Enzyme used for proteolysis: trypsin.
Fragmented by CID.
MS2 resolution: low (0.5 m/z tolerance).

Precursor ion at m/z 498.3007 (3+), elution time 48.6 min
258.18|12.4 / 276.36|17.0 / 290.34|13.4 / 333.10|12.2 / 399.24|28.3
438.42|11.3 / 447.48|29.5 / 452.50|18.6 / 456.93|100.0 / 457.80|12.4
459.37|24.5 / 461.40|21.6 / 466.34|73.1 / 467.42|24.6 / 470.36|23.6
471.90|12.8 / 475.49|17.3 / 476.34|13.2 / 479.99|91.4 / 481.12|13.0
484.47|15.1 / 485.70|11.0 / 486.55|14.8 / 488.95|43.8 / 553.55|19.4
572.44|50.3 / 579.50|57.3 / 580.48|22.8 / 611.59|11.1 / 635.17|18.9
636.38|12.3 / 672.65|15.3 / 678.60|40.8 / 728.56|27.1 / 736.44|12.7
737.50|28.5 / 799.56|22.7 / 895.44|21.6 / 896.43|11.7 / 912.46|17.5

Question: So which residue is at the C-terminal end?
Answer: It is lysine (K).

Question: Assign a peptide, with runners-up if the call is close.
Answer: HSLKVEAGVIAIQK, 0.99

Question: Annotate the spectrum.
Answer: 466.34: b4; 572.44: y5; 678.60: y13^2; 728.56: y7; 467.42: b4 M+1; 459.37: y4; 799.56: y8; 461.40: b9^2; 553.55: b11^2; 635.17: y12^2; 452.50: b9-18^2; 258.18: y2-17

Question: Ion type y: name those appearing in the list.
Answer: y4, y5, y7, y8, y12 and y13.

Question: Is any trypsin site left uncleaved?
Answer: The missed-cleavage count is 1, with no cut after K4.